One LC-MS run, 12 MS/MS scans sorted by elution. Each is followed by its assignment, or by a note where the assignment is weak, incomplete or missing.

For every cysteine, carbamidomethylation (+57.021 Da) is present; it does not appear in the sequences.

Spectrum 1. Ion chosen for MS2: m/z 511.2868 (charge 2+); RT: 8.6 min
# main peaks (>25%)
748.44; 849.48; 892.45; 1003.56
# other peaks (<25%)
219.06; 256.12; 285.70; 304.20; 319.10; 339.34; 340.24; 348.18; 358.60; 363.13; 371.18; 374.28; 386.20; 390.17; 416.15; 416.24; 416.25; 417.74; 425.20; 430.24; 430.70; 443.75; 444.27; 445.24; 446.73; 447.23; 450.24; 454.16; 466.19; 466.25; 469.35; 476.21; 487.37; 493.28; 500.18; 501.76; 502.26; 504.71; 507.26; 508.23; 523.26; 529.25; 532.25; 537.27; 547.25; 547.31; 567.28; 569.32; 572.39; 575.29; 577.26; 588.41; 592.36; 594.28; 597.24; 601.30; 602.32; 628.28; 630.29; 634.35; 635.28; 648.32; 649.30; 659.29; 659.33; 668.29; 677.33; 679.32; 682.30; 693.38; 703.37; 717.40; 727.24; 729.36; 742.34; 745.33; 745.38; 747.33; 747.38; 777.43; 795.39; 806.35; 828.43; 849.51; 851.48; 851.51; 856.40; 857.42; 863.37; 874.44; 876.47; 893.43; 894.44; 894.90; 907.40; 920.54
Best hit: TATCTIVKK
Chance of being right: 0.99
Error: -4.6 ppm
Peak annotations:
374.28 → y3
487.37 → y4
588.41 → y5
748.44 → y6
849.48 → y7
920.54 → y8
747.38 → b7
469.35 → y4-H2O
285.70 → y5-H2O 2+
416.24 → y7-H2O 2+
256.12 → b3-H2O
630.29 → b6-H2O
729.36 → b7-H2O
363.13 → int. TCT
Further peaks fit a co-eluting peptide: KPIDYQEK/2 at m/z 510.77, with y4 567.28, y6 795.39, b7 874.44, y7 892.45

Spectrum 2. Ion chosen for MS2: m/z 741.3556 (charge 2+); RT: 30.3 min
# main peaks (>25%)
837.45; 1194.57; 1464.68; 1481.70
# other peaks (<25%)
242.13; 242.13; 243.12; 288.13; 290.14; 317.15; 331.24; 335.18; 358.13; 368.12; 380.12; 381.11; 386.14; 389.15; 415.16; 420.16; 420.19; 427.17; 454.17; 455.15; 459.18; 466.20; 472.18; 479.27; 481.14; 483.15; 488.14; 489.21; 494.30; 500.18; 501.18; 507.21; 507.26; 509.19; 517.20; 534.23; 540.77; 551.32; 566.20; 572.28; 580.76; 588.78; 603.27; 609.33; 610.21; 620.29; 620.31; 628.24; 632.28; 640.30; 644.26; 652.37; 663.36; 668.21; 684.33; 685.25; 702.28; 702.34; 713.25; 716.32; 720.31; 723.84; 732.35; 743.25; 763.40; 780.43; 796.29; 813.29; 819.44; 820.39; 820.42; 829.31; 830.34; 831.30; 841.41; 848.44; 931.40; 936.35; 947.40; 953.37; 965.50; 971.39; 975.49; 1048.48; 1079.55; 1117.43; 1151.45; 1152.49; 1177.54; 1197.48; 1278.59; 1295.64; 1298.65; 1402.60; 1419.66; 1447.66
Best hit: WTDNQGQTGYLAK
Chance of being right: 0.99
Error: +1.3 ppm
Peak annotations:
331.24 → y3
494.30 → y4
551.32 → y5
652.37 → y6
780.43 → y7
837.45 → y8
965.50 → y9
1079.55 → y10
1194.57 → y11
1295.64 → y12
517.20 → b4
702.28 → b6
830.34 → b7
931.40 → b8
763.40 → y7-NH3
819.44 → y8-H2O
820.42 → y8-NH3
1177.54 → y11-NH3
588.78 → y11-H2O 2+
1278.59 → y12-NH3
500.18 → b4-NH3
628.24 → b5-NH3
685.25 → b6-NH3
971.39 → b9-NH3
732.35 → precursor-H2O 2+
1481.70 → precursor
358.13 → int. DNQ
459.18 → int. TDNQ

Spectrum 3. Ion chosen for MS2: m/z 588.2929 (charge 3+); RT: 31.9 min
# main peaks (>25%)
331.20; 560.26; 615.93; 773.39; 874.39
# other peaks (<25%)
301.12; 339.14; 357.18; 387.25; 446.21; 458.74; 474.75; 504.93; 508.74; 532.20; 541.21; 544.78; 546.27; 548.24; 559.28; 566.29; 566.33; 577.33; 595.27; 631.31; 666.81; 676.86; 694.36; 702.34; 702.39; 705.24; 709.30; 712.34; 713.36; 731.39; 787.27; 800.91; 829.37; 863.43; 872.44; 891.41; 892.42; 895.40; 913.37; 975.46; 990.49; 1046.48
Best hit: QAEGYKDVVAAAGGDPSK
Chance of being right: 0.90
Error: +2.0 ppm
Peak annotations:
331.20 → y3
560.26 → y6
631.31 → y7
702.34 → y8
773.39 → y9
872.44 → y10
891.41 → b8
446.21 → b8 2+
990.49 → b9
532.20 → b5-NH3
874.39 → b8-NH3

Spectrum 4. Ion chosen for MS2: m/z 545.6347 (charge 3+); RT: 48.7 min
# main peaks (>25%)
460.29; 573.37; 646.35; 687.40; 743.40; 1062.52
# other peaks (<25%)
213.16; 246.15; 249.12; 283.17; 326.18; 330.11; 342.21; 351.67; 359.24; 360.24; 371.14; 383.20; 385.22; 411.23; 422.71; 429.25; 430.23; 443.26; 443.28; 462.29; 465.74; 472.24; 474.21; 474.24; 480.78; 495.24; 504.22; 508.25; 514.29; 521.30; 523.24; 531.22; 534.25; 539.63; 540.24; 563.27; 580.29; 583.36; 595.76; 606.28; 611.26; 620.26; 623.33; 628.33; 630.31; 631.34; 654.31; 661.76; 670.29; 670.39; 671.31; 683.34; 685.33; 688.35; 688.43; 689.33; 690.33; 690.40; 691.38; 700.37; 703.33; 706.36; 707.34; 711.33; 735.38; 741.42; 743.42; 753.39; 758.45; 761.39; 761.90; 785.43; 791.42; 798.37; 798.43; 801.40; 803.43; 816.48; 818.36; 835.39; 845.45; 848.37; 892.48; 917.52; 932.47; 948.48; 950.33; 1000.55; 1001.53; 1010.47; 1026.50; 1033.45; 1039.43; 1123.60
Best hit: INDKFTTGANITIAR
Chance of being right: 0.99
Error: +2.1 ppm
Peak annotations:
246.15 → y2
359.24 → y3
460.29 → y4
573.37 → y5
758.45 → y7
761.39 → y14 2+
948.48 → b9
1062.52 → b10
342.21 → y3-NH3
443.26 → y4-NH3
670.39 → y6-NH3
741.42 → y7-NH3
798.43 → y8-NH3
1000.55 → y10-NH3
351.67 → b6-NH3 2+
430.23 → b8-H2O 2+
465.74 → b9-H2O 2+
630.31 → b12-NH3 2+
539.63 → precursor-H2O 3+
761.90 → y14 2+ isotope

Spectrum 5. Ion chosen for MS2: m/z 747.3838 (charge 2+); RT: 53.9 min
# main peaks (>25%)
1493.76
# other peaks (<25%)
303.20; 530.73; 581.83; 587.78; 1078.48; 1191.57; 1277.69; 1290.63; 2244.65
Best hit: TDDRLEFNSIVGK
Chance of being right: 0.90
Error: +0.6 ppm
Peak annotations:
303.20 → y3
581.83 → y10 2+
1277.69 → y11
1078.48 → b9
1191.57 → b10
1290.63 → b11
530.73 → b9-H2O 2+
1493.76 → precursor

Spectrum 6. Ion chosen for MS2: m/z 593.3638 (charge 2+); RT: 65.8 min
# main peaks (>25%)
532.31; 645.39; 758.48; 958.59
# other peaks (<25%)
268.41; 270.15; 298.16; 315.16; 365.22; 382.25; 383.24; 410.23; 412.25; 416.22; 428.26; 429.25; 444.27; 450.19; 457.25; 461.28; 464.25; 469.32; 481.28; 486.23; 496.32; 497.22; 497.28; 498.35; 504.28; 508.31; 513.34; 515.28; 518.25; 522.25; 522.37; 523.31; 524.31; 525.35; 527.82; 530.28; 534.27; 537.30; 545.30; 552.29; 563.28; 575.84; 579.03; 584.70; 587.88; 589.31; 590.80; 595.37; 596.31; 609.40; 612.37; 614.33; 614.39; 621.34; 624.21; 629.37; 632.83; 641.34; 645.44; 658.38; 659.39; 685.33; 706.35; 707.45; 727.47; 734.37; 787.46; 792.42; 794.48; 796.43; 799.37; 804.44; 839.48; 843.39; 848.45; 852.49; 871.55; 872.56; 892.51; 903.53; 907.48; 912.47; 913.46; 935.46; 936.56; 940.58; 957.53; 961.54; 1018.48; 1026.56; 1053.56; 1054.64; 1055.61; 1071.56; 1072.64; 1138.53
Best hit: LNSILLANISK
Chance of being right: 0.99
Error: +0.1 ppm
Peak annotations:
461.28 → y4
532.31 → y5
645.39 → y6
758.48 → y7
871.55 → y8
958.59 → y9
1072.64 → y10
315.16 → b3
428.26 → b4
515.28 → y5-NH3
940.58 → y9-H2O
1054.64 → y10-H2O
1055.61 → y10-NH3
527.82 → y10-H2O 2+
410.23 → b4-H2O
524.31 → b5-NH3
707.45 → b7-H2O

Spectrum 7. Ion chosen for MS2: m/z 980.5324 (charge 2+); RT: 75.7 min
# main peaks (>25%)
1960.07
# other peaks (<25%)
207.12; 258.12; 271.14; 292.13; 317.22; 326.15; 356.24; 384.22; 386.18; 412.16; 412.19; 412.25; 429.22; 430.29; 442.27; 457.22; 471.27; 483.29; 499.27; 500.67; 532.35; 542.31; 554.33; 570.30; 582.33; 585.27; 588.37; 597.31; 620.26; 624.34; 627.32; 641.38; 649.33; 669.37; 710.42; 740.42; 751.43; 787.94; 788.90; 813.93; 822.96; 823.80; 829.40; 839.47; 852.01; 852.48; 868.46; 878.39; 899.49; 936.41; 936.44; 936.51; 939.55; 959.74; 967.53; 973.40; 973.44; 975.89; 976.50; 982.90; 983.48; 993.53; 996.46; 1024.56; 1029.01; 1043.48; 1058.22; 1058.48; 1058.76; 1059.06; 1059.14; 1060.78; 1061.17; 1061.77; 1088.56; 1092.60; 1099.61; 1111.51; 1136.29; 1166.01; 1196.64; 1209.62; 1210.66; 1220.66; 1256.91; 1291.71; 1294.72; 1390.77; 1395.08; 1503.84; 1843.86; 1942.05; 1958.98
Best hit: WAGAAIVAQVGGQYGTIIGK
Chance of being right: 0.98
Error: -3.8 ppm
Peak annotations:
317.22 → y3
588.37 → y6
751.43 → y7
936.51 → y9
993.53 → y10
1092.60 → y11
1220.66 → y12
1291.71 → y13
1390.77 → y14
1503.84 → y15
787.94 → y16 2+
258.12 → b2
386.18 → b4
457.22 → b5
570.30 → b6
669.37 → b7
740.42 → b8
868.46 → b9
967.53 → b10
1024.56 → b11
1209.62 → b13
976.50 → y10-NH3
429.22 → a5
542.31 → a6
641.38 → a7
1960.07 → precursor
271.14 → int. AGAA

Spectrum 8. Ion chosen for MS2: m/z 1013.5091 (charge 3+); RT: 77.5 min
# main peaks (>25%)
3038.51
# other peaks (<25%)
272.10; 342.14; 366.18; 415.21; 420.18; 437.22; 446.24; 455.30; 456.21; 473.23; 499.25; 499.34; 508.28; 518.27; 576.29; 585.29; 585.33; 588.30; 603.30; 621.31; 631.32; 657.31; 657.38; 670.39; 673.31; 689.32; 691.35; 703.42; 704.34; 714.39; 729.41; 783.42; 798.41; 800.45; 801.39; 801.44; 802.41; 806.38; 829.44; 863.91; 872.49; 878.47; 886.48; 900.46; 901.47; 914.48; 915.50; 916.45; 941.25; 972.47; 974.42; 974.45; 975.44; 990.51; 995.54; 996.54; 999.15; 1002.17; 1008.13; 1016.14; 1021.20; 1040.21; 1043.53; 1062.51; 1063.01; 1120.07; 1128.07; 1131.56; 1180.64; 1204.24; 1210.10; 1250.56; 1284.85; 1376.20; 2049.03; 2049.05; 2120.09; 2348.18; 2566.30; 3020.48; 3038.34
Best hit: GGSASIFANNAPGGIINFISKTGQNDFQGR
Chance of being right: 0.60
Peak annotations:
2049.05 → y19
2120.09 → y20
2348.18 → y22
1210.10 → y23 2+
2566.30 → y24
473.23 → b6
691.35 → b8
342.14 → b5-H2O
972.47 → b11-H2O
3038.51 → precursor

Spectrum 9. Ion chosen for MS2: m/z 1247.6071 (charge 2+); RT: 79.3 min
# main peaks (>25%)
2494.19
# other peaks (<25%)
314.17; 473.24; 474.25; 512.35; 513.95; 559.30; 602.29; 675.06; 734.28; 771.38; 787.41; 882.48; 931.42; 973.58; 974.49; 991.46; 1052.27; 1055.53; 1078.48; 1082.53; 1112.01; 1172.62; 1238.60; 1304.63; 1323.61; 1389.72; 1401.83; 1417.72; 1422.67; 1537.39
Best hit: AELLCSLGQTVMISNFQEYYK
Chance of being right: 0.90
Error: +3.1 ppm
Peak annotations:
473.24 → y3
602.29 → y4
991.46 → y7
1078.48 → y8
314.17 → b3
787.41 → b7
1172.62 → b11
1304.63 → y10-H2O
1082.53 → y18-NH3 2+
1055.53 → b10-H2O
1238.60 → precursor-H2O 2+

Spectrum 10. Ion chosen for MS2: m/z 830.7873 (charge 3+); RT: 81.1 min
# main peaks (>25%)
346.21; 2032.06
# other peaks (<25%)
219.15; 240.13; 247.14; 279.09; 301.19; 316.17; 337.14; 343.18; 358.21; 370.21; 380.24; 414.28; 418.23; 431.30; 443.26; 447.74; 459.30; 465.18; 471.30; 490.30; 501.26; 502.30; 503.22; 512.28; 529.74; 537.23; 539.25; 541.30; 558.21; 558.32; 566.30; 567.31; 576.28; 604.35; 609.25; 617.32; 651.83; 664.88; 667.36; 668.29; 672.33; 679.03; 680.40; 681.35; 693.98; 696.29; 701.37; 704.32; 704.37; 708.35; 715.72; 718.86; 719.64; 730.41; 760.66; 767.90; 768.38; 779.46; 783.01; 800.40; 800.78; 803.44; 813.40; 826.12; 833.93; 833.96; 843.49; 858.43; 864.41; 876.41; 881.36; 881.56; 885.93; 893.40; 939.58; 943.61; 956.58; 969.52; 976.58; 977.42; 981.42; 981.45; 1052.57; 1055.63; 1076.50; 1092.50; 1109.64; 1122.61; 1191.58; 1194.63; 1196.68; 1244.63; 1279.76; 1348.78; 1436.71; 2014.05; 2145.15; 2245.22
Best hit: FVVLPSEDEKQYVILIDDVIR
Chance of being right: 0.90
Error: -0.7 ppm
Peak annotations:
502.30 → y4
617.32 → y5
730.41 → y6
843.49 → y7
956.58 → y8
1055.63 → y9
2032.06 → y17
2145.15 → y18
1122.61 → y19 2+
247.14 → b2
346.21 → b3
459.30 → b4
767.90 → b13 2+
664.88 → y11-H2O 2+
2014.05 → y17-H2O
219.15 → a2
431.30 → a4
558.21 → int. PSEDE

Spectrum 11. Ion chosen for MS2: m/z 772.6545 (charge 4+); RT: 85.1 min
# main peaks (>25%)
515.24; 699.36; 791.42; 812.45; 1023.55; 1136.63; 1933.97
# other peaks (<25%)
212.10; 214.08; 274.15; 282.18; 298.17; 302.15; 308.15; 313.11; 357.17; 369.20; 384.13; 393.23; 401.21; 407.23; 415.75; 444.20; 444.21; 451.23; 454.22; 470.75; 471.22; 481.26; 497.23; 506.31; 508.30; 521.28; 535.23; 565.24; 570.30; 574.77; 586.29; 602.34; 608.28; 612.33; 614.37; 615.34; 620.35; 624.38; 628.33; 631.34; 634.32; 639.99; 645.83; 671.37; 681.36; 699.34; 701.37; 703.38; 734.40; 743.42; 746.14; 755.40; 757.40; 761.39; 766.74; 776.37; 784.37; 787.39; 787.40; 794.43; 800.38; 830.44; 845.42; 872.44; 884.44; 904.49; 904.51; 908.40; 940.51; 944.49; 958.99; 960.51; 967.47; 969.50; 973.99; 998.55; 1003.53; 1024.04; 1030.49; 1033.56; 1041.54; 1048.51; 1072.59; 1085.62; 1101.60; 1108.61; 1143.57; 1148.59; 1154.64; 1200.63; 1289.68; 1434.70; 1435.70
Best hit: APSSTAALLQTIPGFVVEASGGEIGNNLFAR
Chance of being right: 0.99
Error: -4.8 ppm
Peak annotations:
393.23 → y3
506.31 → y4
620.35 → y5
734.40 → y6
791.42 → y7
904.51 → y8
1033.56 → y9
1434.70 → y14
1933.97 → y19
1024.04 → y20 2+
444.21 → b5
515.24 → b6
586.29 → b7
699.36 → b8
812.45 → b9
940.51 → b10
1154.64 → b12
958.99 → y19-NH3 2+
681.36 → b8-H2O
794.43 → b9-H2O
1023.55 → b11-H2O
1136.63 → b12-H2O
671.37 → a8
302.15 → int. PGF

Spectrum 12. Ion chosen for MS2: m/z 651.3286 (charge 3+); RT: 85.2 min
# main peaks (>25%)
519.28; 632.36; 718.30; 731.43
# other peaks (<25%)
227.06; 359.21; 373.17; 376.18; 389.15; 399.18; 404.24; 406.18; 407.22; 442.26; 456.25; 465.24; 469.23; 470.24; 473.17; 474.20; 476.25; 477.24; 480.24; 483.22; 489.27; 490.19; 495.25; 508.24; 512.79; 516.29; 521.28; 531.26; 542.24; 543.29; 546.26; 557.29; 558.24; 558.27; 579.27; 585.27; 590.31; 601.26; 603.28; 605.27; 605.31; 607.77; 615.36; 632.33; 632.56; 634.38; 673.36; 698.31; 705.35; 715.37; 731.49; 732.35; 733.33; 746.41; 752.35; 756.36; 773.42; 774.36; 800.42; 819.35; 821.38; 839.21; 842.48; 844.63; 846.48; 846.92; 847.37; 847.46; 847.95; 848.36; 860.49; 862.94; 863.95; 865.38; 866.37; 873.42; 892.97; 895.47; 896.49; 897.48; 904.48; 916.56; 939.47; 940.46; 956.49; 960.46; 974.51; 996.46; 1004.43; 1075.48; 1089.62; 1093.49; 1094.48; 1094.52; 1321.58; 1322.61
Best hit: DLCTLDFLDQVIDSGIK
Chance of being right: 0.99
Error: +1.6 ppm
Peak annotations:
519.28 → y5
632.36 → y6
731.43 → y7
974.51 → y9
389.15 → b3
490.19 → b4
603.28 → b5
718.30 → b6
1093.49 → b9
956.49 → y9-H2O
585.27 → b5-H2O
847.37 → b7-H2O
1075.48 → b9-H2O
376.18 → int. LDF
489.27 → int. LDFL

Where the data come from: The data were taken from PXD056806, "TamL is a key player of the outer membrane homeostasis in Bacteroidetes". The sample is from Flavobacterium johnsoniae. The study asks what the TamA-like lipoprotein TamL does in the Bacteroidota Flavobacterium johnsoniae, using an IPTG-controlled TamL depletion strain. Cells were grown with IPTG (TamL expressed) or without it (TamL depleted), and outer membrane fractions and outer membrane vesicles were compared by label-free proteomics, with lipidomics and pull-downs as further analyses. Sample details: medium: CYE medium. Enzymatic digestion was performed using trypsin. Note that the instrument was timsTOF Pro.